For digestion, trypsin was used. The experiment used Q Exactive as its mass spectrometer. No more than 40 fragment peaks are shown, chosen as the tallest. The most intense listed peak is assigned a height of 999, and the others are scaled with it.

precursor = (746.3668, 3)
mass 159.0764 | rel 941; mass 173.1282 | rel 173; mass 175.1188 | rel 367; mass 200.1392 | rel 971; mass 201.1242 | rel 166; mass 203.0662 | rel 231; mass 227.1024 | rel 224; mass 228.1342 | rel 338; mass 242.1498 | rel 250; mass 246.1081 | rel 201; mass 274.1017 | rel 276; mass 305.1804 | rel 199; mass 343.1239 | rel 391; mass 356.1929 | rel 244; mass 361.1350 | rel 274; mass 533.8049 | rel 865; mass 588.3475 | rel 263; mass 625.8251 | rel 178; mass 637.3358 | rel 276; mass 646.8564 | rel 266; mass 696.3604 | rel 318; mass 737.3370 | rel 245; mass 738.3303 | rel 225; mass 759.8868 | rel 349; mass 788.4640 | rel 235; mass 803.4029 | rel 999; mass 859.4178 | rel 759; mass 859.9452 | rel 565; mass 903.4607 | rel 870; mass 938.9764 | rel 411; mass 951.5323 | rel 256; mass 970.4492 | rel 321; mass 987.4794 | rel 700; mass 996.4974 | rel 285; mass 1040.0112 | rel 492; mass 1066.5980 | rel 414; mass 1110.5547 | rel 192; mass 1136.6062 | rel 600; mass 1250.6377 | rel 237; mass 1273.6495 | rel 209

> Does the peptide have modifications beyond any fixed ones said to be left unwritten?
No, none.

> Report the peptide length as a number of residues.
Number of residues: 22.

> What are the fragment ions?
175.1188: y1 +R | 588.3475: y5 | 788.4640: y7 +SI | 951.5323: y8 +Y | 1136.6062: y10 +GQ | 637.3358: y11^2+ +H | 759.8868: y14^2+ +SGT | 803.4029: y15^2+ +S | 859.9452: y16^2+ +I | 903.4607: y17^2+ +S | 938.9764: y18^2+ +A | 996.4974: y19^2+ +D | 1040.0112: y20^2+ +S | 159.0764: b2 +SA | 246.1081: b3 +S | 361.1350: b4 +D | 343.1239: b4-H2O | 173.1282: internal-SI-CO | 201.1242: internal-SI | 203.0662: internal-SD | 242.1498: internal-LQ | 274.1017: internal-ASD

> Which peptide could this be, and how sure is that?
- SASDASISSGTHGQYSILQTAR | confident, 99%

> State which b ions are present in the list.
b2, b3 and b4.